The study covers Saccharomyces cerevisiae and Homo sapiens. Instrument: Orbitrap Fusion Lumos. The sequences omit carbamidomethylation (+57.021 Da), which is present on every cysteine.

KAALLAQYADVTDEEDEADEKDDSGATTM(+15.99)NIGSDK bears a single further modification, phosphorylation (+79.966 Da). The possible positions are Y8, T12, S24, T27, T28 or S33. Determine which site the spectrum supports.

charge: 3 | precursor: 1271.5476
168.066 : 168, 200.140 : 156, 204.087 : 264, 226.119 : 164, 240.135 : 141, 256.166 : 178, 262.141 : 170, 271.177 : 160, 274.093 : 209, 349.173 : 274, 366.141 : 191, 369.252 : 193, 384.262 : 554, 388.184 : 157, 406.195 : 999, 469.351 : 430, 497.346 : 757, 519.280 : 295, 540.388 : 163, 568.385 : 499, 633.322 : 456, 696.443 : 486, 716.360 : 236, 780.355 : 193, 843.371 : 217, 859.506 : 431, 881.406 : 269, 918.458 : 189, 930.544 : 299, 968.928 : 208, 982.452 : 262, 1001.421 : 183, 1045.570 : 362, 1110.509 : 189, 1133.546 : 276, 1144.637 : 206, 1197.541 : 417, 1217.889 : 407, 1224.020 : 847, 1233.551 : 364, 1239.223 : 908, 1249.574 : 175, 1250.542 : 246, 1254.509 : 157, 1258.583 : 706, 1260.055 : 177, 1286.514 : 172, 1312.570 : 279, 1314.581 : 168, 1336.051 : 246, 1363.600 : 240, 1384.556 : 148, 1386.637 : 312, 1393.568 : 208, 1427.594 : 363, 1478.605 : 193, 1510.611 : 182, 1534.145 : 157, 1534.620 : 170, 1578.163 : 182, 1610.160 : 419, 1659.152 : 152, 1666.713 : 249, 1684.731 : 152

KAALLAQYADVT(+79.97)DEEDEADEKDDSGATTM(+15.99)NIGSDK, with T12 as the site. ion(s): b8 at 859.506, b9 at 930.544 and b10 at 1045.570 | fits: T12 | does not fit: Y8. There is a fit between y12 at 1197.541, y13 at 1312.570 and y14 at 1427.594 and T12, and none between y12 at 1197.541, y13 at 1312.570 and y14 at 1427.594 and S24. With the modification on T12 there is a fit to y12 at 1197.541, y13 at 1312.570 and y14 at 1427.594; with it on T27 there is not.

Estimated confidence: near certain, 99%
Peak annotations: 262.141 y2, 349.173 y3, 406.195 y4, 519.280 y5, 633.322 y6, 780.355 y7, 881.406 y8, 982.452 y9, 1110.509 y11, 1197.541 y12, 1312.570 y13, 1427.594 y14, 1684.731 y16, 200.140 b2, 271.177 b3, 384.262 b4, 497.346 b5, 568.385 b6, 696.443 b7, 859.506 b8, 930.544 b9, 1045.570 b10, 1144.637 b11, 388.184 y4-H2O, 716.360 y7-CH4SO, 918.458 y9-CH4SO, 1133.546 y12-CH4SO, 1363.600 y14-CH4SO, 469.351 a5, 540.388 a6, 256.166 internal AAL, 369.252 internal AALL